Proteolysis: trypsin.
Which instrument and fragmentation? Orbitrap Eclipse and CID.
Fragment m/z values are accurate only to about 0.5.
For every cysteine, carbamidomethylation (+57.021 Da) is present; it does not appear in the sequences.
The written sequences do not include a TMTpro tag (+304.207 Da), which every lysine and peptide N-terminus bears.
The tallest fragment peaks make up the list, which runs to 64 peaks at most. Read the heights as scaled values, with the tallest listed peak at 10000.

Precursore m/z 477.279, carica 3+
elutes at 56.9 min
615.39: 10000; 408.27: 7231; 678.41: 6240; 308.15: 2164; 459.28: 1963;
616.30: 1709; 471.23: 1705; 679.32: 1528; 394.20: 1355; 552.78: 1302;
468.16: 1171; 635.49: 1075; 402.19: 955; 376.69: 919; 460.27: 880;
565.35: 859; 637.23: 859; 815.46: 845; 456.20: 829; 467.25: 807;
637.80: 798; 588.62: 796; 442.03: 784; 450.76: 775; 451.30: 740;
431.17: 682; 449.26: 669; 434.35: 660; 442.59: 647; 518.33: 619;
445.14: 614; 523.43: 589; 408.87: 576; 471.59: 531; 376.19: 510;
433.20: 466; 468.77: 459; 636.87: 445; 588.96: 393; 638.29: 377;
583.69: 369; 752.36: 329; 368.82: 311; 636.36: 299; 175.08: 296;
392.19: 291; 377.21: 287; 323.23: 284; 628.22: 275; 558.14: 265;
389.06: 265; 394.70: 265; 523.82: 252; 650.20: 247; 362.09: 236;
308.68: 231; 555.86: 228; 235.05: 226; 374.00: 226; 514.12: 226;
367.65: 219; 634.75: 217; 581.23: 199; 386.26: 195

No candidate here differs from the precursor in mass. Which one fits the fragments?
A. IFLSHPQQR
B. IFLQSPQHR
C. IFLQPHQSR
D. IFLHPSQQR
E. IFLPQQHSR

D
Looking at matched b and y ions, we get 9 for A, 7 for B, 7 for C, 13 for D and 7 for E.

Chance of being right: 99%
Peak annotations:
615.39: y5
408.27: b4 2+
678.41: b3
308.15: y5 2+
616.30: y5 isotope
471.23: p-H2O 3+
679.32: b3 isotope
376.69: y6 2+
565.35: b2
815.46: b4
431.17: y3
518.33: y4
433.20: y7 2+
752.36: y6
175.08: y1